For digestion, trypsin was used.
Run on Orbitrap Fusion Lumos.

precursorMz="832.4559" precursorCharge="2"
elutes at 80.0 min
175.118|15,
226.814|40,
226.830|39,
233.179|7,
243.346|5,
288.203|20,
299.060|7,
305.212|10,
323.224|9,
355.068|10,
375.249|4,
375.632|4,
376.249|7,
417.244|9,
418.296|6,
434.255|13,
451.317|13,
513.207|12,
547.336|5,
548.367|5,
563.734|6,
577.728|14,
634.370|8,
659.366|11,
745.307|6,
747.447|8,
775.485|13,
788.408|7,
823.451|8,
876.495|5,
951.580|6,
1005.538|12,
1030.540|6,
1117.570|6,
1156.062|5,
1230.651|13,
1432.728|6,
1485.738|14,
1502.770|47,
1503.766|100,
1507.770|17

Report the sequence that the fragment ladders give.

Given a precursor m/z of 832.4559 and a charge of 2+, the neutral mass equals 1662.897 Da.

The y ions, taken from the C-terminus, build up from water plus a proton (19.018):
y1 175.118: +156.100 = R
y2 288.203: +113.085 = L/I
y3 417.244: +129.041 = E
y5 659.366: +242.122 = tentatively E + L/I, order unknown
y6 788.408: +129.042 = E
y8 1030.540: +242.132 = tentatively E + L/I, order unknown
y9 1117.570: +87.030 = S
y10 1230.651: +113.081 = L/I
Step from the last y ion to MH+: 433.25 = E with the terminal +304.21

Here is the b series, read from the N-terminus and starting from a proton (1.007):
b1 434.255: +433.248 = E with the terminal +304.21
b2 547.336: +113.081 = L/I
b3 634.370: +87.034 = S
b4 747.447: +113.077 = L/I
b5 876.495: +129.048 = E
b6 1005.538: +129.043 = E

Result: (+304.21)-ELSLEE{242.122}ELR, incomplete where a mass is shown. Each L may be isoleucine.

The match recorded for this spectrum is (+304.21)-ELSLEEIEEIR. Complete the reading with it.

- IE: calculated 242.127, observed 242.122
Whole peptide: calculated 1662.900 Da, measured 1662.897.

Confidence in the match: 99%
Annotated peaks:
* 175.118 = y1
* 288.203 = y2
* 305.212 = tag ion
* 417.244 = y3
* 434.255 = b1
* 547.336 = b2
* 634.370 = b3
* 659.366 = y5
* 747.447 = b4
* 788.408 = y6
* 823.451 = precursor-H2O++
* 876.495 = b5
* 1005.538 = b6
* 1030.540 = y8
* 1117.570 = y9
* 1230.651 = y10